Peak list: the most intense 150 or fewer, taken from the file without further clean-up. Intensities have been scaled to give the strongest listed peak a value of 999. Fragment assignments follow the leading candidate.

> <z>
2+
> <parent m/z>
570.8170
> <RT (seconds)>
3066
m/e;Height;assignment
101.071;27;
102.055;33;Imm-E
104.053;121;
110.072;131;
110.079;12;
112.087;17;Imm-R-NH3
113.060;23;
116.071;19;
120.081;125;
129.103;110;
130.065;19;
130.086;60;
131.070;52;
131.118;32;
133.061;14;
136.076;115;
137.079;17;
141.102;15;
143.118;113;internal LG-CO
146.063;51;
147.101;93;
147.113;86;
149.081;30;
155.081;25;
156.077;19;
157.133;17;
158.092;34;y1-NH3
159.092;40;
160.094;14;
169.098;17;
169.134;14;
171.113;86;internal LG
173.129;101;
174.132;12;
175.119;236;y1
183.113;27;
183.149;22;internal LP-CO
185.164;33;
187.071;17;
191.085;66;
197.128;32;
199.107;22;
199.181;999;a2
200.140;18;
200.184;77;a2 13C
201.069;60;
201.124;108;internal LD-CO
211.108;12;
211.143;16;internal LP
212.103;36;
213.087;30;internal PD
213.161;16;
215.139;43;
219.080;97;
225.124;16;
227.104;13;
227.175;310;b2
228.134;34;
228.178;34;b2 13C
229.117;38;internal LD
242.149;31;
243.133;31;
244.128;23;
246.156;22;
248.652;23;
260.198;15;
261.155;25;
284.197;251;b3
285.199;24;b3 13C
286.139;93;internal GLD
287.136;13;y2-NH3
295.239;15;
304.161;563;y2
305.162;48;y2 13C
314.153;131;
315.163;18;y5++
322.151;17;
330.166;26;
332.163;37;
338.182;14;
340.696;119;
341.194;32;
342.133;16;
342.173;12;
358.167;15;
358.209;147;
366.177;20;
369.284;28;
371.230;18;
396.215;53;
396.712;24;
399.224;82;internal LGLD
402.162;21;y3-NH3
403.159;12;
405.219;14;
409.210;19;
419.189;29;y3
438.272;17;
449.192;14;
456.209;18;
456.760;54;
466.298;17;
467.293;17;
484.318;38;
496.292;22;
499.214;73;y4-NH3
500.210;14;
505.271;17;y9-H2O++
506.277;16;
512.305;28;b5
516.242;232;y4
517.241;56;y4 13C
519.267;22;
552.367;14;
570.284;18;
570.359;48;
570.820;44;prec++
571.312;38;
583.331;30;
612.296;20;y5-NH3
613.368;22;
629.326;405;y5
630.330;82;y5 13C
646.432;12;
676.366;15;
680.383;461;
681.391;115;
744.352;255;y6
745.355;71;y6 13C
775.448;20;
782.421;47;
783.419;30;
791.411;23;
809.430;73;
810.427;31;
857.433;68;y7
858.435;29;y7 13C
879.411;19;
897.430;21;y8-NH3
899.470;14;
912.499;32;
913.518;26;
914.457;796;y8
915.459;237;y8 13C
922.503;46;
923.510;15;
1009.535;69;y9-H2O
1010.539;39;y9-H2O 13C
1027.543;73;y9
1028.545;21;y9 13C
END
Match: LLGLDLPDER
ID confidence: very strong
Elemental formula: C50H85N13O17 | Calculated mass: 1139.6186 Da | Matched intensity: 58% | Bonds covered: 9 of 9 | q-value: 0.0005

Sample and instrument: Proteins were cut into peptides with trypsin. Fragmentation: HCD; instrument: Q Exactive HF.